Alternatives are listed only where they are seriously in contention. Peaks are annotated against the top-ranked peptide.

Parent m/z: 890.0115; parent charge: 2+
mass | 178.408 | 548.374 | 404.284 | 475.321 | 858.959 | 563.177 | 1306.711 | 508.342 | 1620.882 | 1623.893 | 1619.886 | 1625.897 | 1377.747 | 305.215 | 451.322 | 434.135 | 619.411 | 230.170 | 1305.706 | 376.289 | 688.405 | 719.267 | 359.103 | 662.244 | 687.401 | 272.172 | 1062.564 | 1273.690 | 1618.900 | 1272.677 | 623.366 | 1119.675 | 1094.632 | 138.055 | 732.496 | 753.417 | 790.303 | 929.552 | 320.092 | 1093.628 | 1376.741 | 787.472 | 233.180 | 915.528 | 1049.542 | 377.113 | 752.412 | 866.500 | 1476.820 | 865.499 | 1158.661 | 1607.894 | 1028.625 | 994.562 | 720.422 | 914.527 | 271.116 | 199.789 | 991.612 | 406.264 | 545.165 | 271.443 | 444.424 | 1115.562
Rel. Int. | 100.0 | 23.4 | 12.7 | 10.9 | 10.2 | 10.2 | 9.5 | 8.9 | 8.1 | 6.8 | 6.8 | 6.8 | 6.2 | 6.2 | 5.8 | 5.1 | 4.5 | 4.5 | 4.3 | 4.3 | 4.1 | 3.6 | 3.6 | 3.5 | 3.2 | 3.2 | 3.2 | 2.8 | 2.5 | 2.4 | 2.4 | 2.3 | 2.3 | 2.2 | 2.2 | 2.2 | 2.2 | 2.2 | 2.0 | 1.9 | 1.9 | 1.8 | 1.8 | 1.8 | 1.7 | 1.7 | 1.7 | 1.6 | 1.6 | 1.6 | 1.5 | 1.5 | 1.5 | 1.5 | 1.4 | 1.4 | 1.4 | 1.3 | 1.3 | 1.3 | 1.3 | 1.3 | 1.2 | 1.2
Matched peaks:
  404.284 b1
  475.321 b2
  508.342 y2
  305.215 intact tag
  451.322 y1
  376.289 a1
  687.401 b4
  623.366 y3
  752.412 y4
  866.500 y5 M+1
  865.499 y5
  914.527 b6
ID: (tmtpro)-VAPDVQIEDGK(tmtpro)
Conf.: 0.99
Next best: none close
PTMs: a TMTpro tag on the N-terminus and a TMTpro tag on K11
Formula: C66[13C]14H133N15[15N]4O25
Calculated monoisotopic mass: 1778.0071 Da
Error: +0.8 ppm
Share of listed intensity explained: 18%
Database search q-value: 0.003
Observed mass: 1778.008 Da
Termini: one end was not made by the enzyme
Order not fixed by the main ion series: P3-D4, V5-Q6

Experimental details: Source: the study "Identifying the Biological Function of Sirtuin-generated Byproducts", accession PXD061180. Sample species: Homo sapiens. Sample details: strain: HCT116; material: cell lysate; extract: soluble fraction after 48-58 °C heat gradient; multiplexed treatments: water control, O-acetyl-ADP-ribose, ADP-ribose, nicotinamide, NAD, AMP (1 mM each). Proteolysis: trypsin. These are HCD spectra acquired on Orbitrap Fusion Lumos.